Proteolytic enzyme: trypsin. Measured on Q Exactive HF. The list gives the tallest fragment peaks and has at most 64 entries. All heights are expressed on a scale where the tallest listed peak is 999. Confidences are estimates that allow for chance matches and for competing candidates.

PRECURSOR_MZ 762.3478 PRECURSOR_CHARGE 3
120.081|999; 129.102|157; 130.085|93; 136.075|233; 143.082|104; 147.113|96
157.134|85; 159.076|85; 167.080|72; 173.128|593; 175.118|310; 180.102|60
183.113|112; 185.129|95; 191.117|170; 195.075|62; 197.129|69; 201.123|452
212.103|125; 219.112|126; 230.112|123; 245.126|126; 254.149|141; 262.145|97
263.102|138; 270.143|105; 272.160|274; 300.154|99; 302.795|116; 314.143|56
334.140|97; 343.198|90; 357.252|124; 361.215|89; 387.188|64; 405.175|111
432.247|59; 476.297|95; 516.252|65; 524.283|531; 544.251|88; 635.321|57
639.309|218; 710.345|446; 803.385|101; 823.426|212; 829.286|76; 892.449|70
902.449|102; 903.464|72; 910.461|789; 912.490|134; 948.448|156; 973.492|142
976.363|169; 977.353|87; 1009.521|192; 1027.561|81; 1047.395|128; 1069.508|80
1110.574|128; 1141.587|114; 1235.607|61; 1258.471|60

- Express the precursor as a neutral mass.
  The neutral mass is 2284.022 Da, from (m/z − 1.00728) × 3.

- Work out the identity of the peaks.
  y1 at 175.118 | y3 at 361.215 | y4 at 524.283 | y5 at 639.309 | y6 at 710.345 | y7 at 823.426 | y8 at 910.461 | y9 at 1009.521 | y10 at 1110.574 | b2 at 219.112 | b5 at 544.251 | b9 at 976.363 | b10 at 1047.395 | y2-NH3 at 245.126 | y8-H2O at 892.449 | a2 at 191.117 | a5 at 516.252 | int LA-CO at 157.134 | int AS at 159.076 | int TV-CO at 173.128 | int TV-H2O at 183.113 | int LA at 185.129 | int TV at 201.123 | int QT-H2O at 212.103 | int QT at 230.112 | int SLA-H2O at 254.149 | int SLA at 272.160 | int LAD at 300.154 | int SLAD at 387.188 | immonium F at 120.081 | immonium Y at 136.075

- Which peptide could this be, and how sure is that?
  FASTHN[Deamidated]DSDAQTVSLADYVSR
ID confidence: 0.90

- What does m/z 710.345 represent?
  The peak at m/z 710.345 is y6: the last 6 residues (ADYVSR), charge 1+.

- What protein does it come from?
  Chaperone protein HtpG (htpG, B4F1Q3, Proteus mirabilis), residues 402 to 422.

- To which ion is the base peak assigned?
  Peak m/z 120.081 -> immonium F: the immonium ion of phenylalanine.